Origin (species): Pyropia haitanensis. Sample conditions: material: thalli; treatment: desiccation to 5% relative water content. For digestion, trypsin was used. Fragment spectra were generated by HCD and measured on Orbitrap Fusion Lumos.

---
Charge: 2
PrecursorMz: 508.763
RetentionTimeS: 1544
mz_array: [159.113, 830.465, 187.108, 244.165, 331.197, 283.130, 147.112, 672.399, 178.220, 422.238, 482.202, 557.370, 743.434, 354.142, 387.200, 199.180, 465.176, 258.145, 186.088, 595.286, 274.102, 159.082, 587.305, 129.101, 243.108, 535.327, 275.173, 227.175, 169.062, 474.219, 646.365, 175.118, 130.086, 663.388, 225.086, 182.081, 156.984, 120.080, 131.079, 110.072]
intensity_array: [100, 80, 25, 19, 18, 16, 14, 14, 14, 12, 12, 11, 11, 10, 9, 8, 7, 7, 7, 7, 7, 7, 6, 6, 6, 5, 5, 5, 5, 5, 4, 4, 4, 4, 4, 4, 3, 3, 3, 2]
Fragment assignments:
* 120.080 = immonium F
* 130.086 = y1-NH3
* 147.112 = y1
* 169.062 = b2
* 243.108 = GGQ internal
* 258.145 = y2-NH3
* 275.173 = y2
* 354.142 = b4
* 422.238 = y3
* 465.176 = b5-NH3
* 482.202 = b5
* 535.327 = y4
* 595.286 = b6
* 646.365 = y5-NH3
* 663.388 = y5
Best hit: (pyro)-QGGQQLFQK
Confidence: 99%
PTMs: cyclisation to pyroglutamate on the N-terminus
Elemental formula: C45H69N13O14
Theoretical neutral mass: 1015.5087 Da
Bond coverage: 6 of 8
Observed mass: 1015.511 Da
Stretches of unproven order: Q1-G2, G3-Q4
Probably mixed in: SVSADILSPK (2+, m/z 508.79): b2 187.108, y2 244.165, y3 331.197, y5 557.370, y6 672.399, y7 743.434, y8 830.465